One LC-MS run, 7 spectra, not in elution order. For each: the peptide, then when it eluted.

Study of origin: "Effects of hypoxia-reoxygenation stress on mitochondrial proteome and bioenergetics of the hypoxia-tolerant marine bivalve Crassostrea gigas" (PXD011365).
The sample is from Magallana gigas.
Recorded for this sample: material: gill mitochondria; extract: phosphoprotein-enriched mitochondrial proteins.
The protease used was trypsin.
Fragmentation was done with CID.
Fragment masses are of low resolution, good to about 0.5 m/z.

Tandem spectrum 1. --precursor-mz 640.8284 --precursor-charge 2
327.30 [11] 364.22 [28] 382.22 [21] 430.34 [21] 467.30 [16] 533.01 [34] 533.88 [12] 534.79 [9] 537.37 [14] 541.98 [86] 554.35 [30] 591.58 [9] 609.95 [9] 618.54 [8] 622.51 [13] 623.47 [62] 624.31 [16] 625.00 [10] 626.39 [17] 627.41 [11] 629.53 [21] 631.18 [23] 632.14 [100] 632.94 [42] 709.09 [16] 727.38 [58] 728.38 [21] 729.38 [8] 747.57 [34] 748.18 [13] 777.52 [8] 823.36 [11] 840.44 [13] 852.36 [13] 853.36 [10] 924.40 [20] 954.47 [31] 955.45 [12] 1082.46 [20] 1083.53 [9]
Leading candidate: VVQNLTNDYSK
Confidence: 99%
Peak identities: 626.39 -> y5, 727.38 -> y6, 364.22 -> y6^2, 840.44 -> y7, 954.47 -> y8, 1082.46 -> y9, 541.98 -> y9^2, 591.58 -> y10^2, 327.30 -> b3, 554.35 -> b5, 823.36 -> y7-NH3, 533.01 -> y9-H2O^2, 537.37 -> b5-NH3, 632.14 -> prec-H2O^2, 728.38 -> y6 M+1, 955.45 -> y8 M+1, 1083.53 -> y9 M+1
tR = 41.8 min

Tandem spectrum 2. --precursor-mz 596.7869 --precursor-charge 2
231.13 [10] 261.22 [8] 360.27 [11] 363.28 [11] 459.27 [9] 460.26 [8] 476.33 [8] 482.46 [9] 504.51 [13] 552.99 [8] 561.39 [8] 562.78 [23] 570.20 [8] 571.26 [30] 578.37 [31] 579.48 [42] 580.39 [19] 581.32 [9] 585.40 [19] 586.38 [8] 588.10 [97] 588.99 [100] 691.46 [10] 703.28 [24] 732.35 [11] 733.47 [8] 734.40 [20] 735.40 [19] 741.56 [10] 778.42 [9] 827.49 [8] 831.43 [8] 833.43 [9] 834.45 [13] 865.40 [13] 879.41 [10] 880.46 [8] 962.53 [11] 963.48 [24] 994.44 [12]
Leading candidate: TEEVEELSTR
Confidence: 99%
Peak identities: 363.28 -> y3, 476.33 -> y4, 734.40 -> y6, 833.43 -> y7, 962.53 -> y8, 231.13 -> b2, 360.27 -> b3, 459.27 -> b4, 570.20 -> b5-H2O, 588.10 -> prec-H2O^2
tR = 45.9 min

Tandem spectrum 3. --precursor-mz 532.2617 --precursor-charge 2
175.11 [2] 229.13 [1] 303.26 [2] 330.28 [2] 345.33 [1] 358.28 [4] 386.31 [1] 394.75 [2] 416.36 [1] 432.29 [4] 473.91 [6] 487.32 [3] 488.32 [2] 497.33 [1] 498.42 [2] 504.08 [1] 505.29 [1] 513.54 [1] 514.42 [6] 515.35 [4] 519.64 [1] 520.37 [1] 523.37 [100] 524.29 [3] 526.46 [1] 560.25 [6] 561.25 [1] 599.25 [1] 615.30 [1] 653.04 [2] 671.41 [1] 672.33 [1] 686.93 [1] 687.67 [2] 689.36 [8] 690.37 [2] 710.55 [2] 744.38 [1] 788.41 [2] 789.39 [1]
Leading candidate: QFVEQEQR
Confidence: 99%
Peak identities: 303.26 -> y2, 432.29 -> y3, 560.25 -> y4, 689.36 -> y5, 788.41 -> y6, 394.75 -> y6^2, 358.28 -> b3-NH3, 487.32 -> b4-NH3, 523.37 -> prec-H2O^2, 561.25 -> y4 M+1, 690.37 -> y5 M+1, 789.39 -> y6 M+1
tR = 25.3 min

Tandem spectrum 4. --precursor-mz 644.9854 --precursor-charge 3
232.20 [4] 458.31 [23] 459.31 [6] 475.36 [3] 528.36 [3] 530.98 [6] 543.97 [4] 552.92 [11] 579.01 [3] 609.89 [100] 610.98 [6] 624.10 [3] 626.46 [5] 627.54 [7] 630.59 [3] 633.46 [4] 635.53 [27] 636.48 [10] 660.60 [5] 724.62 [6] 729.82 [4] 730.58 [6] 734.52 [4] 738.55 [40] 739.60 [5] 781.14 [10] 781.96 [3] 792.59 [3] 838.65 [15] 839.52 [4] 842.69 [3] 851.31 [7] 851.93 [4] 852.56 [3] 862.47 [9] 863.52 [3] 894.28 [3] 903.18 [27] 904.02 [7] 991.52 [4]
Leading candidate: KEDLQYIQGERDPEGR
Confidence: 99%
Peak identities: 232.20 -> y2, 579.01 -> y10^2, 660.60 -> y11^2, 724.62 -> y12^2, 781.14 -> y13^2, 838.65 -> y14^2, 903.18 -> y15^2, 738.55 -> b12^2, 851.31 -> b14^2, 862.47 -> a7, 458.31 -> y4 or y8^2
tR = 46.5 min

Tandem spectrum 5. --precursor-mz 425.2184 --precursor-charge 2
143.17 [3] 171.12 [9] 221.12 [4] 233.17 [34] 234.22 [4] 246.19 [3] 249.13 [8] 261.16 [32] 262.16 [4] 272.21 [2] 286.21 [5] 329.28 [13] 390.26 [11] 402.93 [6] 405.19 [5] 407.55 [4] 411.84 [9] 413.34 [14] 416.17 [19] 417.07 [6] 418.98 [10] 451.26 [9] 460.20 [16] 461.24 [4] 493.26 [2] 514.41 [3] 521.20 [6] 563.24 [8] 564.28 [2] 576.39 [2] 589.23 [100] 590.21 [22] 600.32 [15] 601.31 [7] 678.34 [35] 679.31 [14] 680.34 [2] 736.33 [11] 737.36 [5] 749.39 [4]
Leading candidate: IFEMGPR
Confidence: 99%
Peak identities: 272.21 -> y2, 329.28 -> y3, 460.20 -> y4, 589.23 -> y5, 736.33 -> y6, 261.16 -> b2, 390.26 -> b3, 521.20 -> b4, 233.17 -> a2, 493.26 -> a4, 416.17 -> prec-H2O^2, 461.24 -> y4 M+1, 590.21 -> y5 M+1, 737.36 -> y6 M+1
tR = 61.6 min

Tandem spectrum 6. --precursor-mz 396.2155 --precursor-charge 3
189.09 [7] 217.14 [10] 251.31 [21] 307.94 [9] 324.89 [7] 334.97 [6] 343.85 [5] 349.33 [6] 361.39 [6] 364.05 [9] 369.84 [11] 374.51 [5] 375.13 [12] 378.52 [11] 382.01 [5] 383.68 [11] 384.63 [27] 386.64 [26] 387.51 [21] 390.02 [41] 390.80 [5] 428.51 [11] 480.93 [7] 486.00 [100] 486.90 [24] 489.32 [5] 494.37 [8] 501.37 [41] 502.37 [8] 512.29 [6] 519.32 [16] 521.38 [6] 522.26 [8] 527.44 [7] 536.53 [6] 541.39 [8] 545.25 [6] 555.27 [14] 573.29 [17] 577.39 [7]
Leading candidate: DTDQLIPEKK
Confidence: 99%
Peak identities: 501.37 -> y4, 251.31 -> y4^2, 307.94 -> y5^2, 428.51 -> y7^2, 486.00 -> y8^2, 536.53 -> y9^2, 217.14 -> b2, 573.29 -> b5, 343.85 -> b6^2, 555.27 -> b5-H2O, 189.09 -> a2, 502.37 -> y4 M+1
tR = 41.0 min

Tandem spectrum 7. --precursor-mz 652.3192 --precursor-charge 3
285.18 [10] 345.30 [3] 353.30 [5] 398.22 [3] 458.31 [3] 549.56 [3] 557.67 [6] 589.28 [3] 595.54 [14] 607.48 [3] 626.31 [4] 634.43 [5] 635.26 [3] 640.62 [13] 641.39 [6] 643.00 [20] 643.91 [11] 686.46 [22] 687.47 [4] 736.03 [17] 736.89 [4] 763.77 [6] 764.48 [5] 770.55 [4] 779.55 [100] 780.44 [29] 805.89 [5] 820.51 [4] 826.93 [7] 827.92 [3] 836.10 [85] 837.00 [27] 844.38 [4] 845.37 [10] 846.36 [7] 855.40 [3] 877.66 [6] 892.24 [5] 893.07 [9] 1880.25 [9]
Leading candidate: GNIISVSADHDKEEDGIR
Confidence: 99%
Peak identities: 345.30 -> y3, 589.28 -> y5, 607.48 -> y10^2, 643.00 -> y11^2, 686.46 -> y12^2, 736.03 -> y13^2, 779.55 -> y14^2, 836.10 -> y15^2, 557.67 -> y15^3, 595.54 -> y16^3, 285.18 -> b3, 398.22 -> b4, 805.89 -> b15^2, 770.55 -> y14-H2O^2, 826.93 -> y15-H2O^2
tR = 53.3 min